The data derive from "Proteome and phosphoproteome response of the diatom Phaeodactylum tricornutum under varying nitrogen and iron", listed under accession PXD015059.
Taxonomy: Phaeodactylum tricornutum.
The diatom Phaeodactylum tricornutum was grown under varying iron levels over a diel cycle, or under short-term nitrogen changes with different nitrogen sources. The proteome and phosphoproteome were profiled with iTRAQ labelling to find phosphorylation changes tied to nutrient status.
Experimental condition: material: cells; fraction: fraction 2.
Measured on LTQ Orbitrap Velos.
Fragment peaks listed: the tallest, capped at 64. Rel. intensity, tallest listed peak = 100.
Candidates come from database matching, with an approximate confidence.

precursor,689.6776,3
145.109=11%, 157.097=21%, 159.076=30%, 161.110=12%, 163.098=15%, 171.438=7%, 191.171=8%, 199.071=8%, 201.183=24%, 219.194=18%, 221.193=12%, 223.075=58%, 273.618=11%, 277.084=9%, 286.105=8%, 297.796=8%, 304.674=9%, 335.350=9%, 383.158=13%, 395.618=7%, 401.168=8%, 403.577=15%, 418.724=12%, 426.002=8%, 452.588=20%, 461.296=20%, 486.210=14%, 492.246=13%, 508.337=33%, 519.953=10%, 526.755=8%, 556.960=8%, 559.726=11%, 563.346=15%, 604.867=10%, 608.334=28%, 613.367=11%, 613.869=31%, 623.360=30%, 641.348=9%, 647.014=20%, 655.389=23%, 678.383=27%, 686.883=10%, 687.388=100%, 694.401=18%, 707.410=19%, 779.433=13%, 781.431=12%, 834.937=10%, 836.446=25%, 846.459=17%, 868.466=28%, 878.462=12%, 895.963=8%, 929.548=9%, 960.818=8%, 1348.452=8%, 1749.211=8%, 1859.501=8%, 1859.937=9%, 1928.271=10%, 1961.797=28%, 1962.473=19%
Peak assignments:
508.337 → y2 +GK(+304.21)
623.360 → y3 +D
694.401 → y4 +A
781.431 → y5 +S
868.466 → y6 +S
461.296 → b2 +(+304.21)-GV
608.334 → b3 +M(+15.99)
707.410 → b4 +V
836.446 → b5 +E
Top hit: (+304.21)-GVM(+15.99)VEM(+15.99)SESSADGK(+304.21) (high, 99%)
Modifications: an iTRAQ 8-plex tag on the N-terminus, oxidation on M3, oxidation on M6 and an iTRAQ 8-plex tag on K14
Chemical formula: C70[13C]14H143N21[15N]2O32S2
Calculated monoisotopic mass: 2066.0121 Da
Precursor mass error: -0.6 ppm
Backbone bonds with an ion: 9 of 13
Measured neutral mass: 2066.011 Da
Residues the ladder does not order: G1-V2, M6-E8, G13-K14